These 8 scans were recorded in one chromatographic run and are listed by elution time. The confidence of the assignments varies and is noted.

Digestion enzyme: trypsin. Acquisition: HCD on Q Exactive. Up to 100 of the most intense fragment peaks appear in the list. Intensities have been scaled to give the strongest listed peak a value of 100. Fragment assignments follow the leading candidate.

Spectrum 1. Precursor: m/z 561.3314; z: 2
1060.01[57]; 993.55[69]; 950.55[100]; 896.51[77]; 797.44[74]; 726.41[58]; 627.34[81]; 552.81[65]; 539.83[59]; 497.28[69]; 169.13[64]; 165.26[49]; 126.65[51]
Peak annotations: 627.34 y5+, 726.41 y6+, 797.44 y7+, 896.51 y8+, 993.55 y9+, 497.28 y9++, 552.81 parent-NH3++
Peptide candidates:
1) KPVAVHSR[Deamidated]AR (prob. 0.80)
2) KPVAVHSRAR[Deamidated] (prob. 0.10)

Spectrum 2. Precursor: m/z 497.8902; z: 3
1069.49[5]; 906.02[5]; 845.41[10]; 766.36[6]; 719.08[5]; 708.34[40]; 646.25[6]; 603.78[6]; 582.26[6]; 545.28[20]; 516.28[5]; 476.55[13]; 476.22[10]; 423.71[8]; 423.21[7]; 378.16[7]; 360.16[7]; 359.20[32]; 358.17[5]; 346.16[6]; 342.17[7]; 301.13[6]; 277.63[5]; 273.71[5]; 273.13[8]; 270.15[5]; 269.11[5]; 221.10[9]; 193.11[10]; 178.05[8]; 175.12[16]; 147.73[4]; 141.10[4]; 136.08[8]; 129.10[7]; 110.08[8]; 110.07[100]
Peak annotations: 175.12 y1+, 359.20 y3+, 545.28 y4+, 708.34 y5+, 845.41 y6+, 423.21 y6++, 1069.49 y8+, 603.78 y9++, 646.25 b5+, 342.17 y3-NH3+, 346.16 y5-NH3++, 221.10 b2-CH4SO+, 582.26 b5-CH4SO+, 273.13 int. HY-CO, 301.13 int. HY, 110.07 imm(H), 136.08 imm(Y), 423.71 y6++ 13C
Peptide candidates:
1) HM[Oxidation]HSHHYWPSR isolated at M+1 (prob. 0.98)
Theoretical neutral mass: 1489.6422 Da
Intensity explained: 71%
Bond coverage: 7 of 10
Residues whose order the peaks leave open: H1-M2, S4-H5, P9-S10

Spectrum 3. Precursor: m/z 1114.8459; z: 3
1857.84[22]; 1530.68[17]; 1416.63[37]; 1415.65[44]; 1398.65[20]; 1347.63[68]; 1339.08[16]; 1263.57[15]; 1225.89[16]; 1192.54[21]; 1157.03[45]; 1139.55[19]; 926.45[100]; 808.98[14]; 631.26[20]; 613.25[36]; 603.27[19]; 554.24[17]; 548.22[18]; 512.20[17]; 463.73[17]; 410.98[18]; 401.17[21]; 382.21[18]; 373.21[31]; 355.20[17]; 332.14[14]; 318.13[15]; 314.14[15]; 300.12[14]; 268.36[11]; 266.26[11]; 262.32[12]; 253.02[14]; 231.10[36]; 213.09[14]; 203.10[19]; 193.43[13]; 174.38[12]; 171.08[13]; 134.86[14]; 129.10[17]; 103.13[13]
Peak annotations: 373.21 y3+, 926.45 y8+, 463.73 y8++, 1415.65 y13+, 1530.68 y14+, 1857.84 y17+, 1157.03 y21++, 1192.54 y22++, 1347.63 y26++, 231.10 b2+, 318.13 b3+, 548.22 b5+, 129.10 y1-H2O+, 355.20 y3-H2O+, 213.09 b2-H2O+, 300.12 b3-H2O+, 401.17 b4-H2O+, 631.26 b6-H2O+, 203.10 a2+, 314.14 int. TET-H2O, 332.14 int. TET, 554.24 int. PPEET
Peptide candidates:
1) TESTETPAAAAPEKTPTEN[Deamidated]GTTETPPEETPEK (prob. 0.85)
Theoretical neutral mass: 3341.5158 Da
Intensity explained: 63%
Bond coverage: 11 of 31
Residues whose order the peaks leave open: T1-E2, T4-E5, P7-A10, P12-T15, P16-E18, G20-T24, P25-T29, P30-K32

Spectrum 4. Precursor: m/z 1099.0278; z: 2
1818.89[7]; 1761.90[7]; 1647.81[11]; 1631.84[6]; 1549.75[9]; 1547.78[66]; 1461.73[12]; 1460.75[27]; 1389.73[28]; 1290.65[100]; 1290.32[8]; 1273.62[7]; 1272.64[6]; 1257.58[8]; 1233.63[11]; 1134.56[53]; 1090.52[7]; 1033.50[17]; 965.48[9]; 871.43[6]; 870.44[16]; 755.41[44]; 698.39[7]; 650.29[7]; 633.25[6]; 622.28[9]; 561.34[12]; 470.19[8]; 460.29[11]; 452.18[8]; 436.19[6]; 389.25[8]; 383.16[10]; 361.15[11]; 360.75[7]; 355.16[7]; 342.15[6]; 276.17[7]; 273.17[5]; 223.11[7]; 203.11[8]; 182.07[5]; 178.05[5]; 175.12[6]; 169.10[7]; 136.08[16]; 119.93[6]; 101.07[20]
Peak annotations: 175.12 y1+, 276.17 y2+, 389.25 y3+, 460.29 y4+, 561.34 y5+, 698.39 y6+, 755.41 y7+, 870.44 y8+, 1033.50 y9+, 1134.56 y10+, 1233.63 y11+, 1290.65 y12+, 1389.73 y13+, 1460.75 y14+, 1547.78 y15+, 1761.90 y17+, 1818.89 y18+, 436.19 b4+, 650.29 b6+, 1272.64 y12-H2O+, 1273.62 y12-NH3+, 965.48 y19-NH3++, 361.15 b3-H2O+, 633.25 b6-NH3+, 223.11 a2+, 622.28 a6+, 1090.52 parent-NH3++, 101.07 imm(Q), 136.08 imm(Y)
Peptide candidates:
1) YSQGN[Deamidated]VSAVGVTYDGHTALTR (prob. 0.75)

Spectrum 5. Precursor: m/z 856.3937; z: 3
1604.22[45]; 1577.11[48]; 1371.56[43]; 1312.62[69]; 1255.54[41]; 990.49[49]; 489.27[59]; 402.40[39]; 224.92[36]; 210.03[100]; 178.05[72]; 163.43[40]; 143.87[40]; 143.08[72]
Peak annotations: 489.27 y4+, 990.49 y8+, 143.08 b2+
Peptide candidates:
1) AALDFC[Carbamidomethyl]AAYDRGQ[Deamidated]HPQEFVNEK (prob. 0.30)
2) AALDFC[Carbamidomethyl]AAYDRGQHPQEFVNEK isolated at M+1 (prob. 0.30)

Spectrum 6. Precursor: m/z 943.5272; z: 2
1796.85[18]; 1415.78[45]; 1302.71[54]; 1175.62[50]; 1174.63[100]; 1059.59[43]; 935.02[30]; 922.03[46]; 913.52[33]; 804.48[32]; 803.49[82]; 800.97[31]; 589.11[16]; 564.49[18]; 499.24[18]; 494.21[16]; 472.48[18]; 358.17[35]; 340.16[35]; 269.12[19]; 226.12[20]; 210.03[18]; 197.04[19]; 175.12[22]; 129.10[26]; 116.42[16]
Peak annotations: 175.12 y1+, 803.49 y7+, 1059.59 y9+, 1174.63 y10+, 1302.71 y11+, 1415.78 y12+, 913.52 y8-H2O+, 269.12 b2-NH3+, 340.16 b3-NH3+, 226.12 int. QP
Peptide candidates:
1) ERALLKDQQPGTFLLR isolated at M+1 (prob. 0.85)
Theoretical neutral mass: 1884.0581 Da
Intensity explained: 53%
Bond coverage: 6 of 15
Protein's organism: Homo sapiens
Residues whose order the peaks leave open: E1-L4, P10-L15

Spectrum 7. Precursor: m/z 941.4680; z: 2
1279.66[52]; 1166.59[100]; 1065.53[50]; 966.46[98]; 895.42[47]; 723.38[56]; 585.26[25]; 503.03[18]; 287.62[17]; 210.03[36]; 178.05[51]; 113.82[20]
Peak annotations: 723.38 y6+, 895.42 y8+, 966.46 y9+, 1065.53 y10+, 1166.59 y11+, 1279.66 y12+, 585.26 b8-H2O+
Peptide candidates:
1) GGSSGSGLLTVAGDGSYQLR (prob. 0.90)
Theoretical neutral mass: 1880.9228 Da
Intensity explained: 75%
Bond coverage: 6 of 19
Specificity: one end was not made by the enzyme
Residues whose order the peaks leave open: G1-L8, G13-D14, G15-R20

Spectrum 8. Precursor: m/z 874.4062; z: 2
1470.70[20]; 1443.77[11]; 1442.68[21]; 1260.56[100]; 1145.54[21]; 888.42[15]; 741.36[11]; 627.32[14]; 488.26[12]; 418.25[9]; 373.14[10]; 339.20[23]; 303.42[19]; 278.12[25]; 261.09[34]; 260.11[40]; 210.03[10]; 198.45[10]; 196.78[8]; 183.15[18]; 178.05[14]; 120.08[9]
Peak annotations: 278.12 y2+, 488.26 y4+, 627.32 b5+, 741.36 b6+, 888.42 b7+, 1145.54 b9+, 1260.56 b10+, 1470.70 b12+, 260.11 y2-H2O+, 261.09 y2-NH3+, 339.20 int. PIQ, 373.14 int. QED, 120.08 imm(F)
Peptide candidates:
1) RNLQDNFQEDPIQM (prob. 0.90)
Theoretical neutral mass: 1746.7995 Da
Intensity explained: 74%
Bond coverage: 6 of 13
Protein's organism: Homo sapiens
Specificity: one end was not made by the enzyme
Residues whose order the peaks leave open: R1-D5, Q8-E9, P11-I12, Q13-M14